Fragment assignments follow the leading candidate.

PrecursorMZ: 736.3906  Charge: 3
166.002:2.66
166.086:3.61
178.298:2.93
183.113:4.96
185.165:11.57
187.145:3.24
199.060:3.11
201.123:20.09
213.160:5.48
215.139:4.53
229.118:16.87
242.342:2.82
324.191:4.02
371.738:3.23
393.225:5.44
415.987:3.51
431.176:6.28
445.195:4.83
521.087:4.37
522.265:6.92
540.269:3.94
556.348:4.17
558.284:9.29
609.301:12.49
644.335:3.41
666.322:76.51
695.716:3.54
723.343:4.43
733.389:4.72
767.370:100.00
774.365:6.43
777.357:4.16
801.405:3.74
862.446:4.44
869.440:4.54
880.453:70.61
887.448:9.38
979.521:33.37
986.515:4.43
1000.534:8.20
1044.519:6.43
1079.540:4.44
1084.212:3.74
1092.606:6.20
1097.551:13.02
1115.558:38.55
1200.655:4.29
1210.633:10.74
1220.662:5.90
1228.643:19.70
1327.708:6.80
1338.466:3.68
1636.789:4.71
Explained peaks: y1 at 166.086; int VL-CO at 185.165; int IT-CO at 187.145; a2 at 201.123; int VL at 213.160; int IT at 215.139; b2 at 229.118; b3-H2O at 324.191; y3 at 393.225; int LDTD at 445.195; y4 at 522.265; b5-H2O at 540.269; y5 at 609.301; y6 at 666.322; y7 at 767.370; b7 at 801.405; y8-H2O at 862.446; y8 at 880.453; y9 at 979.521; b10 at 1044.519; y10 at 1092.606; b11-H2O at 1097.551; b11 at 1115.558; a12 at 1200.655; b12-H2O at 1210.633; y12 at 1220.662; b12 at 1228.643; b13 at 1327.708
Call: EVLDTDKSVGAIVITGSERAF, very high
Formula: C96H159N25O34; Bonds covered: 13 of 20; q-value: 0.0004; Source protein: Probable enoyl-CoA hydratase, mitochondrial (ech-6, P34559)

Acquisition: The sample originates from Caenorhabditis elegans. Recorded for this sample: strain: syp-4::ha(ie29); gfp::cosa-1(meIs8); genotype: HA-tagged SYP-4, GFP-tagged COSA-1; material: meiotic nuclei from germline; time: young adult (48 hours after L1); medium: peptone-enriched nematode growth medium with E. coli OP50; treatment: bait: anti-HA antibody (SYP-4::HA); extract: anti-HA immunoprecipitation, in-gel digestion. The peptides result from digestion with chymotrypsin.